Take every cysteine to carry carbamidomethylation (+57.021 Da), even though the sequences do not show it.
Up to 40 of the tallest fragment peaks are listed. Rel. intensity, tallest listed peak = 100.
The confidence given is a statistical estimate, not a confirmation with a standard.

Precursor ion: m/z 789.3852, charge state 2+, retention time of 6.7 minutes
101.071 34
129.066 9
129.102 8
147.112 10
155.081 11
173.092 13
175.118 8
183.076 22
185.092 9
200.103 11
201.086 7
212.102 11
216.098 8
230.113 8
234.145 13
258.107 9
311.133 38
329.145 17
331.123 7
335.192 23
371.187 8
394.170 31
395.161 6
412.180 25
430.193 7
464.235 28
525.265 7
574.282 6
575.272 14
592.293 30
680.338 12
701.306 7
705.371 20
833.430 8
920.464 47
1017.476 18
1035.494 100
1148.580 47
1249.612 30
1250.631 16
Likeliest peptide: EAQTLDSQIQETSK
Chance of being right: 99%
Theoretical neutral mass: 1576.7580 Da
Error: -1.4 ppm
Matched intensity: 86%
Backbone bonds with an ion: 12 of 13
Neutral mass: 1576.756 Da
Order not fixed by the main ion series: E1-A2
Identified fragments:
101.071 34 Q immonium
129.066 9 ?
129.102 8 y1-H2O
147.112 10 y1
155.081 11 ?
173.092 13 a2
175.118 8 ?
183.076 22 b2-H2O
185.092 9 ?
200.103 11 AQ internal
201.086 7 b2
212.102 11 QT-H2O internal
216.098 8 SQ internal
230.113 8 QT internal
234.145 13 y2
258.107 9 QE internal
311.133 38 b3-H2O
329.145 17 b3
331.123 7 DSQ internal
335.192 23 y3
371.187 8 ?
394.170 31 ?
395.161 6 ?
412.180 25 b4-H2O
430.193 7 b4
464.235 28 y4
525.265 7 b5-H2O
574.282 6 y5-H2O
575.272 14 y5-NH3
592.293 30 y5
680.338 12 y12-H2O 2+
701.306 7 ?
705.371 20 y6
833.430 8 y7
920.464 47 y8
1017.476 18 y9-H2O
1035.494 100 y9
1148.580 47 y10
1249.612 30 y11
1250.631 16 ?

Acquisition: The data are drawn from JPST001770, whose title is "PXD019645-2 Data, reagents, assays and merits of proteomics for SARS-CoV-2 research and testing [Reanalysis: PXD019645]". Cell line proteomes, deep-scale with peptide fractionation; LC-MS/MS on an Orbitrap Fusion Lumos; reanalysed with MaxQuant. Protein cleavage by trypsin. Spectra were acquired on Orbitrap Fusion Lumos.